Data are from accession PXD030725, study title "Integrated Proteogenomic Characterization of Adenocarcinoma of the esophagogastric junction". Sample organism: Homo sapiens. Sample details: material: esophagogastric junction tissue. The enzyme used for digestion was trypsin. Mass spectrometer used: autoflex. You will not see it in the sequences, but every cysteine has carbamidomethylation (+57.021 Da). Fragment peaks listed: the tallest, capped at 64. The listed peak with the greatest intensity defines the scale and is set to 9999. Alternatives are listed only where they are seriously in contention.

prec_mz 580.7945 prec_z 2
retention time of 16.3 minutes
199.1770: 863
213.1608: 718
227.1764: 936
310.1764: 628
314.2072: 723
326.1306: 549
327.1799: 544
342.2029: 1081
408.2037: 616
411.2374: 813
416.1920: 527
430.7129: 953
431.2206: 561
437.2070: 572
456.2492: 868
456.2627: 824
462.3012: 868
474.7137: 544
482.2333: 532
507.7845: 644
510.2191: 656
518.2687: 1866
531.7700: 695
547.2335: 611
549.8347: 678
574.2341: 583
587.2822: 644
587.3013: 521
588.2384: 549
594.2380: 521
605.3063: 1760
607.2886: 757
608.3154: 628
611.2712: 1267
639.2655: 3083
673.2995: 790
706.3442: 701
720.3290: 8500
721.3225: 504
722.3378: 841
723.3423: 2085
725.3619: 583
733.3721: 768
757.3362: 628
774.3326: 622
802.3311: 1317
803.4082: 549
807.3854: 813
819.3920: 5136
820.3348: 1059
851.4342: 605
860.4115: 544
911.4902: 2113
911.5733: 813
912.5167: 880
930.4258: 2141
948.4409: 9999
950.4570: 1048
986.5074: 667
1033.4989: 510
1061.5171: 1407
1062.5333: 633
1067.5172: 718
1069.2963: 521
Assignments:
310.1764  y2
518.2687  y4
605.3063  y5
720.3290  y6
819.3920  y7
948.4409  y8
1061.5171  y9
213.1608  b2
342.2029  b3
851.4342  b8
587.3013  y5-H2O
930.4258  y8-H2O
314.2072  a3
ID: VIEVDSAHYK
Conf.: secure, 99%
PTMs: none
Formula: C52H81N13O17
Intensity explained: 46%
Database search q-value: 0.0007
Precursor neutral mass: 1159.574 Da
Peptide ends: one end was not made by the enzyme
Residues the ladder does not order: A7-H8, Y9-K10